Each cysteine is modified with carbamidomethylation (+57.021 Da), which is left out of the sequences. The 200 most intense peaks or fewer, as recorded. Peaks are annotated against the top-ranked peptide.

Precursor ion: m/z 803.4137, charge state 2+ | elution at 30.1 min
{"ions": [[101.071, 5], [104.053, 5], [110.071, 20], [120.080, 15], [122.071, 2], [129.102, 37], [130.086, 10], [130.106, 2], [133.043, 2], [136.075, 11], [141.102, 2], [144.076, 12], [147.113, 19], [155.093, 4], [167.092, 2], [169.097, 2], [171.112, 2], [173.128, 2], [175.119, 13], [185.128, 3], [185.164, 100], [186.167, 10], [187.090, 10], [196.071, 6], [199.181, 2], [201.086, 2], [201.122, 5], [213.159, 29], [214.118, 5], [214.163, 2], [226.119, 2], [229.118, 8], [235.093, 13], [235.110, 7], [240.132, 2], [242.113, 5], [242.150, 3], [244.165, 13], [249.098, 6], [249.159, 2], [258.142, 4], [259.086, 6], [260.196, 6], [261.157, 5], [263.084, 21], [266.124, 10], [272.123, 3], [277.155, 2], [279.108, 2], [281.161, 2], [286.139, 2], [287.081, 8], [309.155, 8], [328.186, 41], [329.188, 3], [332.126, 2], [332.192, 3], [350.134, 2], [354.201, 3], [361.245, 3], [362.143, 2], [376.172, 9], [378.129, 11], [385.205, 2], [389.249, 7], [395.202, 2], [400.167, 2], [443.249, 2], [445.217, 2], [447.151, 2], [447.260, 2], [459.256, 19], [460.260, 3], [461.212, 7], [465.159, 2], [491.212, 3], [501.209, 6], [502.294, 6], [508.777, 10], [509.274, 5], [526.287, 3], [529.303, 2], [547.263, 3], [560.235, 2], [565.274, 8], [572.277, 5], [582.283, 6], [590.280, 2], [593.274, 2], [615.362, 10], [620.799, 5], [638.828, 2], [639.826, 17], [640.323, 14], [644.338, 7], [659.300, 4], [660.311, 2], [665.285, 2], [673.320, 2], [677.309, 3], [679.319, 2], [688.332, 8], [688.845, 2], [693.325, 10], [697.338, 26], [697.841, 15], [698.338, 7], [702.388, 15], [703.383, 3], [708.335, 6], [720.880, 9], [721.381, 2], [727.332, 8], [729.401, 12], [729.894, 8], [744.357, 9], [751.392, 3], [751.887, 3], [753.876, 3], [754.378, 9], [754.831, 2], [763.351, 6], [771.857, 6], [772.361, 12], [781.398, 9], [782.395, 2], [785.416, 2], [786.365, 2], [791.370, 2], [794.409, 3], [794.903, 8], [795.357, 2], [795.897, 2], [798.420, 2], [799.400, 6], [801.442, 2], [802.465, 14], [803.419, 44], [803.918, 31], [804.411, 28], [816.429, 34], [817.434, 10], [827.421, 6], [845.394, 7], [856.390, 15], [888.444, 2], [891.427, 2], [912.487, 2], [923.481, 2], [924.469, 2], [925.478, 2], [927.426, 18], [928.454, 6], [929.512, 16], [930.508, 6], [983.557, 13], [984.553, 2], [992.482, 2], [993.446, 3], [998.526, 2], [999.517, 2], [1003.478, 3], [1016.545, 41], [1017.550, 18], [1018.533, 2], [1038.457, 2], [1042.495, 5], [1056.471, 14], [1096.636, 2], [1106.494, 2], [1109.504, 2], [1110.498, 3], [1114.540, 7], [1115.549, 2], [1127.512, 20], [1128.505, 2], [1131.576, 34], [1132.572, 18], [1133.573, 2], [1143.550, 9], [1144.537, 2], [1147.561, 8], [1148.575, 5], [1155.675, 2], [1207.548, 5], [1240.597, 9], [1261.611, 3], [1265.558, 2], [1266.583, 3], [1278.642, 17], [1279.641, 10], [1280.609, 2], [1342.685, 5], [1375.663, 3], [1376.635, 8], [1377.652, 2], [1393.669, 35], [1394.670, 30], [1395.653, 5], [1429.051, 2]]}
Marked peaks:
y1 +K: 147.113
y4 +PSQ: 459.256
y5 +R: 615.362
y6 +S: 702.388
y7 +N: 816.429
y8 +I: 929.512
y9 +S: 1016.545
y9^2: 508.777
y10 +D: 1131.576
y11 +F: 1278.642
y11^2: 639.826
y12 +D: 1393.669
y12^2: 697.338
y13^2 +I: 753.876
b2 +VI: 213.159
b3 +D: 328.186
b5 +FD: 590.280
b6 +S: 677.309
b10: 1147.561
y1-H2O: 129.102
y1-NH3: 130.086
y2-NH3: 258.142
y7-H2O: 798.420
y7-NH3: 799.400
y8-NH3: 912.487
y9-H2O: 998.526
y9-NH3: 999.517
y10-NH3: 1114.540
y11-NH3: 1261.611
y12-H2O: 1375.663
y12-NH3: 1376.635
y12-H2O^2: 688.332
b5-H2O: 572.277
b6-H2O: 659.300
a2: 185.164
precursor-H2O^2: 794.409
precursor-NH3^2: 794.903
precursor^2: 803.419
internal-SI-CO: 173.128
internal-SI: 201.122
internal-ID: 229.118
internal-FDS-H2O: 332.126
internal-FDS: 350.134
internal-DFD: 378.129
internal-DFDS: 465.159
internal-IDFD: 491.212
imm. Q: 101.071
imm. F: 120.080
y1-H2O isotope: 130.106
a2 isotope: 186.167
b2 isotope: 214.163
b3 isotope: 329.188
y4 isotope: 460.260
y9^2 isotope: 509.274
y11^2 isotope: 640.323
y12^2 isotope: 697.841
y12^2 2nd isotope: 698.338
precursor^2 isotope: 803.918
y7 isotope: 817.434
y8 isotope: 930.508
y9 isotope: 1017.550
y10-NH3 isotope: 1115.549
y10 isotope: 1132.572
y10 2nd isotope: 1133.573
y11 isotope: 1279.641
y12 isotope: 1394.670
Potential peptides:
1. VIDFDSINSRPSQK (almost certain, 99%)
Modified residues: none
Chemical formula: C69H112N20O24
Bond coverage: 11 of 13
Protein: Deoxycytidylate deaminase (DCTD, P32321)
Residues: 163-176
Taxon: Homo sapiens
Measured neutral mass: 1604.813 Da
Stretches of unproven order: P11-Q13

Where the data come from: In terms of species, the sample is from Homo sapiens. Recorded for this sample: run type: fraction series; strain: HCCLM3; material: cells; health: hepatocellular carcinoma; method: Q Exactive, data-dependent LC-MS/MS. For these spectra the fragmentation method was HCD.